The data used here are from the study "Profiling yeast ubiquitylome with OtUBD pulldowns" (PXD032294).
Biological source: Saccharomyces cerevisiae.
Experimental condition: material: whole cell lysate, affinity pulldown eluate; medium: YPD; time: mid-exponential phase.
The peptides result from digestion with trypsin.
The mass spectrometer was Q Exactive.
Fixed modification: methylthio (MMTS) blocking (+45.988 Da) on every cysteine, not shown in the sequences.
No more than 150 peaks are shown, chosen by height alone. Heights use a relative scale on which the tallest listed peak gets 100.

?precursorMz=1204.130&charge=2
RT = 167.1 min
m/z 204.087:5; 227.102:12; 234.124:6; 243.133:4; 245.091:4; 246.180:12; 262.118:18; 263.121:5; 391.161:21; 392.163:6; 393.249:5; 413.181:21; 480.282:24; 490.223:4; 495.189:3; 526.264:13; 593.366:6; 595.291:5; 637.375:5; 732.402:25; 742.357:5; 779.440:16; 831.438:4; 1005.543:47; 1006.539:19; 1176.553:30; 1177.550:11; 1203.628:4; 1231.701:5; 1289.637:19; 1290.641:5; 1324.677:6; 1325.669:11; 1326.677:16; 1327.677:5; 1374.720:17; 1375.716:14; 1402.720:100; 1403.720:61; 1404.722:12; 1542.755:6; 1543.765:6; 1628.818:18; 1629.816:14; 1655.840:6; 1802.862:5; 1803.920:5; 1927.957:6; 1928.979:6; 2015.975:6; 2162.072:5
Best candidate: RVFITDEAEDLIPEWLSFVK (90%)
Modifications: none; Formula: C113H171N25O33; Calculated mass: 2406.2471 Da; Share of listed intensity explained: 74%; Backbone bonds with an ion: 9 of 19; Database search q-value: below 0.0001
Assigned peaks: 227.10 int PE, 246.18 y2+, 393.25 y3+, 413.18 int PEW, 480.28 y4+, 526.26 int IPEW, 593.37 y5+, 732.40 b6+, 779.44 y6+, 1005.54 y8+, 1006.54 y8+ isotope, 1176.55 b10+, 1177.55 b10+ isotope, 1231.70 y10+, 1289.64 b11+, 1290.64 b11+ isotope, 1374.72 a12+, 1375.72 a12+ isotope, 1402.72 b12+, 1403.72 b12+ isotope, 1404.72 b12+ 2nd isotope, 1628.82 b14+, 1629.82 b14+ isotope, 1927.96 b16+, 2162.07 b18+